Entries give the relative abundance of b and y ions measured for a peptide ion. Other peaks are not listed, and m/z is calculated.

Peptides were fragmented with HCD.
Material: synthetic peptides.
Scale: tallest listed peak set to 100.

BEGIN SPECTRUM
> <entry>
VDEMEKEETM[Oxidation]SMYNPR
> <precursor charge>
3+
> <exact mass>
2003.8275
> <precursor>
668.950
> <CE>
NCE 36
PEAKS
* 175.119	44 = y(1)
* 215.103	58 = b(2)
* 272.172	64 = y(2)
* 344.145	23 = b(3)
* 386.215	35 = y(3)
* 549.278	100 = y(4)
* 680.318	13 = y(5)
* 701.310	8 = y(11)++
* 767.350	60 = y(6)
* 861.366	11 = b(7)
* 914.386	22 = y(7)
* 990.408	10 = b(8)
* 1015.434	12 = y(8)
* 1273.519	9 = y(10)
END SPECTRUM

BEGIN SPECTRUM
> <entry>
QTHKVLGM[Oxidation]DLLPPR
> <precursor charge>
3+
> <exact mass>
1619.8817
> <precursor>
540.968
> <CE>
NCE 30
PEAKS
* 175.119	18 = y(1)
* 185.116	8 = y(3)++
* 230.114	2 = b(2)
* 272.172	7 = y(2)
* 297.672	10 = b(5)++
* 367.172	2 = b(3)
* 369.224	100 = y(3)
* 456.242	2 = b(8)++
* 482.309	48 = y(4)
* 513.755	3 = b(9)++
* 514.284	7 = y(9)++
* 570.298	2 = b(10)++
* 594.336	8 = b(5)
* 595.393	11 = y(5)
* 627.866	3 = y(11)++
* 675.366	2 = b(12)++
* 696.395	9 = y(12)++
* 914.476	6 = y(8)
* 1027.560	2 = y(9)
END SPECTRUM

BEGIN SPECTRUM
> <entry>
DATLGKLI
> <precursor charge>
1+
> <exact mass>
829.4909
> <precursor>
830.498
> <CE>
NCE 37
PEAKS
* 187.071	47 = b(2)
* 245.186	10 = y(2)
* 288.119	100 = b(3)
* 373.281	13 = y(3)
* 430.302	8 = y(4)
* 699.404	18 = b(7)
END SPECTRUM

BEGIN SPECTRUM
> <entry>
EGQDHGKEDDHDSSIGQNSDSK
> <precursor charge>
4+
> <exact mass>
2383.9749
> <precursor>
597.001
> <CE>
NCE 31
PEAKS
* 147.113	3 = y(1)
* 234.145	34 = y(2)
* 339.656	6 = y(6)++
* 349.172	9 = y(3)
* 368.167	6 = y(7)++
* 436.204	22 = y(4)
* 513.198	9 = b(14)+++
* 550.247	69 = y(5)
* 569.900	9 = b(16)+++
* 652.616	9 = y(18)+++
* 678.305	20 = y(6)
* 725.777	5 = b(13)++
* 733.644	6 = y(20)+++
* 735.327	100 = y(7)
* 752.651	12 = y(21)+++
* 769.293	42 = b(14)++
* 817.332	20 = y(15)++
* 825.835	13 = b(15)++
* 848.411	9 = y(8)
* 854.346	22 = b(16)++
* 935.443	7 = y(9)
END SPECTRUM

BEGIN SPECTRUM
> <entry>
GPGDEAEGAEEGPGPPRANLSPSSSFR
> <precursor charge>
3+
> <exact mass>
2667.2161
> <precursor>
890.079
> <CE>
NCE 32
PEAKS
* 155.081	21 = b(2)
* 175.119	29 = y(1)
* 212.103	14 = b(3)
* 327.130	22 = b(4)
* 527.210	10 = b(6)
* 680.336	16 = y(6)
* 708.373	29 = y(13)++
* 767.368	16 = y(7)
* 785.410	34 = y(15)++
* 813.921	78 = y(16)++
* 878.442	41 = y(17)++
* 942.964	48 = y(18)++
* 978.482	28 = y(19)++
* 1006.993	100 = y(20)++
* 1071.514	57 = y(21)++
* 1107.033	45 = y(22)++
END SPECTRUM

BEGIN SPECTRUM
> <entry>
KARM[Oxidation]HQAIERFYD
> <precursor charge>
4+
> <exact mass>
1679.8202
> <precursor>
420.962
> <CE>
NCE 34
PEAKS
* 134.045	100 = y(1)
* 200.139	4 = b(2)
* 214.116	9 = b(5)+++
* 256.803	8 = b(6)+++
* 297.108	6 = y(2)
* 320.671	31 = b(5)++
* 384.700	29 = b(6)++
* 413.224	52 = b(10)+++
* 420.219	50 = b(7)++
* 462.247	12 = b(11)+++
* 476.761	5 = b(8)++
* 503.276	8 = b(4)
* 521.254	7 = y(8)++
* 600.278	12 = y(4)
* 640.335	9 = b(5)
* 692.867	5 = b(11)++
* 729.320	43 = y(5)
* 839.430	12 = b(7)
* 842.404	13 = y(6)
END SPECTRUM

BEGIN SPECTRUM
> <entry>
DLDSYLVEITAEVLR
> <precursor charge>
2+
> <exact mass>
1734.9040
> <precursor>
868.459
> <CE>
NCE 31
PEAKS
* 175.119	20 = y(1)
* 229.118	26 = b(2)
* 288.203	8 = y(2)
* 344.145	22 = b(3)
* 387.271	8 = y(3)
* 431.177	16 = b(4)
* 516.314	10 = y(4)
* 587.351	20 = y(5)
* 594.241	20 = b(5)
* 688.399	47 = y(6)
* 707.325	16 = b(6)
* 801.483	43 = y(7)
* 806.393	6 = b(7)
* 930.525	100 = y(8)
* 935.436	5 = b(8)
* 1029.594	91 = y(9)
* 1142.678	71 = y(10)
* 1305.741	18 = y(11)
* 1392.773	8 = y(12)
* 1507.800	3 = y(13)
END SPECTRUM

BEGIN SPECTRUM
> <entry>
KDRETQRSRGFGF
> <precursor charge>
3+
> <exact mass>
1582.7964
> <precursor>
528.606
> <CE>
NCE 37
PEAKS
* 166.086	34 = y(1)
* 223.108	19 = y(2)
* 244.129	6 = b(2)
* 315.664	1 = b(5)++
* 379.693	1 = b(6)++
* 400.230	3 = b(3)
* 413.720	1 = y(7)++
* 457.744	4 = b(7)++
* 477.749	4 = y(8)++
* 528.273	28 = y(9)++
* 529.273	100 = b(4)
* 579.310	2 = b(9)++
* 583.299	2 = y(5)
* 592.794	8 = y(10)++
* 630.321	2 = b(5)
* 670.331	11 = y(6)
* 670.845	5 = y(11)++
* 709.866	2 = b(12)++
* 758.379	2 = b(6)
END SPECTRUM

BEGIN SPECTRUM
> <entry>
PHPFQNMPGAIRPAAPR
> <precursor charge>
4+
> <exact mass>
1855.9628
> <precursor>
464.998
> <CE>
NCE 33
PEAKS
* 175.119	23 = y(1)
* 235.119	13 = b(2)
* 272.172	2 = y(2)
* 304.153	3 = b(5)++
* 335.870	7 = y(10)+++
* 361.174	4 = b(6)++
* 390.746	1 = y(7)++
* 426.264	3 = y(8)++
* 454.775	20 = y(9)++
* 479.240	3 = b(4)
* 503.301	100 = y(10)++
* 511.299	10 = y(5)
* 568.821	3 = y(11)++
* 607.299	6 = b(5)
* 625.843	4 = y(12)++
* 721.342	17 = b(6)
* 852.382	1 = b(7)
END SPECTRUM

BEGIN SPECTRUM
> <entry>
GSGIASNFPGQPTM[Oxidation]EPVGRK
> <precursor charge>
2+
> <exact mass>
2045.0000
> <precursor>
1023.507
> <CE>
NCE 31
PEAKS
* 202.082	4 = b(3)
* 315.166	6 = b(4)
* 360.235	12 = y(3)
* 386.203	8 = b(5)
* 459.304	3 = y(4)
* 473.235	4 = b(6)
* 556.357	35 = y(5)
* 587.278	5 = b(7)
* 656.838	18 = y(12)++
* 685.399	6 = y(6)
* 730.372	12 = y(13)++
* 734.347	22 = b(8)
* 787.393	3 = y(14)++
* 830.909	10 = y(15)++
* 831.400	9 = b(9)
* 832.435	4 = y(7)
* 866.428	12 = y(16)++
* 933.482	4 = y(8)
* 951.481	3 = y(18)++
* 1016.480	10 = b(11)
* 1030.535	61 = y(9)
* 1158.594	5 = y(10)
* 1215.615	9 = y(11)
* 1312.668	100 = y(12)
* 1459.736	16 = y(13)
* 1573.779	6 = y(14)
* 1660.811	10 = y(15)
* 1731.848	7 = y(16)
END SPECTRUM

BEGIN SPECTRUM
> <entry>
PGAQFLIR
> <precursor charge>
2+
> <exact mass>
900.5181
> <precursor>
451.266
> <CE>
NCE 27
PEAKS
* 155.081	26 = b(2)
* 175.119	14 = y(1)
* 226.119	18 = b(3)
* 288.203	8 = y(2)
* 338.711	1 = y(5)++
* 354.177	12 = b(4)
* 401.287	13 = y(3)
* 501.246	4 = b(5)
* 548.355	31 = y(4)
* 614.330	5 = b(6)
* 676.414	25 = y(5)
* 727.414	3 = b(7)
* 747.451	33 = y(6)
* 804.473	100 = y(7)
END SPECTRUM